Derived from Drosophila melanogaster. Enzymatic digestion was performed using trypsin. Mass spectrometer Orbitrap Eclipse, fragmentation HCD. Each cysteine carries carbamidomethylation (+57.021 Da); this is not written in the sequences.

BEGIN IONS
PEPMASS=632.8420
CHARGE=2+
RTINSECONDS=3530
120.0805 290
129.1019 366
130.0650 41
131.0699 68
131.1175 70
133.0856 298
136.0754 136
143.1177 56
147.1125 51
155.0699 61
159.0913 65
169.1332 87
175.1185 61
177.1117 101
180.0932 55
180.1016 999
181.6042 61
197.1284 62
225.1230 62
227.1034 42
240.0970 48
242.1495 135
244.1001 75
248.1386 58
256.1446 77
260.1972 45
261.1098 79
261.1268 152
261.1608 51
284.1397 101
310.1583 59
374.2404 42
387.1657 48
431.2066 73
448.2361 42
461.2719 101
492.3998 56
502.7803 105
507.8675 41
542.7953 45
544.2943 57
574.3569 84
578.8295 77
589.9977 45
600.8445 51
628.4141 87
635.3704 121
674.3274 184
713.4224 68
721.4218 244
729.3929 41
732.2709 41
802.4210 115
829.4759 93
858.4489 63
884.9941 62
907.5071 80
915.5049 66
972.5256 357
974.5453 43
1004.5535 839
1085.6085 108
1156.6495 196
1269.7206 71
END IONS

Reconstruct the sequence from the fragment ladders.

Given a precursor m/z of 632.8420 and a charge of 2+, the neutral mass equals 1263.669 Da.

Reading from the C-terminal end, the y series starts at water plus a proton (19.018):
y1 147.1125: +128.0947 = K
y2 260.1972: +113.0847 = L/I
y3 374.2404: +114.0432 = N
y4 461.2719: +87.0315 = S
y5 574.3569: +113.0850 = L/I
y6 721.4218: +147.0649 = F
y7 907.5071: +186.0853 = W
y8 1004.5535: +97.0464 = P
Delta mass, final y ion to intact peptide (MH+): 260.12 = a gap that may be L/I + M(+15.99), or P + Y (this step gives no order)

Reading, N- to C-terminus: [260.12]PWFLSNLK (unresolved stretches are given as masses). L = Leu or Ile.

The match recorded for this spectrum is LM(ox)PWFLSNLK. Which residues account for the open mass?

260.12: LM(ox), 260.119 by calculation
The whole peptide comes to 1263.669 Da, against 1263.669 measured.

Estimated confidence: confident
Peak annotations: 147.11 (y1), 260.20 (y2), 374.24 (y3), 461.27 (y4), 574.36 (y5), 721.42 (y6), 907.51 (y7), 1004.55 (y8), 502.78 (y8^2), 261.13 (b2), 129.10 (y1-H2O), 197.13 (b2-CH4SO), 600.84 (precursor-CH4SO^2), 431.21 (internal PWF), 544.29 (internal PWFL), 120.08 (immonium F), 159.09 (immonium W)
Apparently also in the isolation window: IQQFLLAIGIKPECLR, charge 3, m/z 633.70; its peaks: 175.12 (y1), 242.15 (b2), 448.24 (y3), 674.33 (y5), 802.42 (y6), 915.50 (y7), 972.53 (y8), 1085.61 (y9), 1156.65 (y10)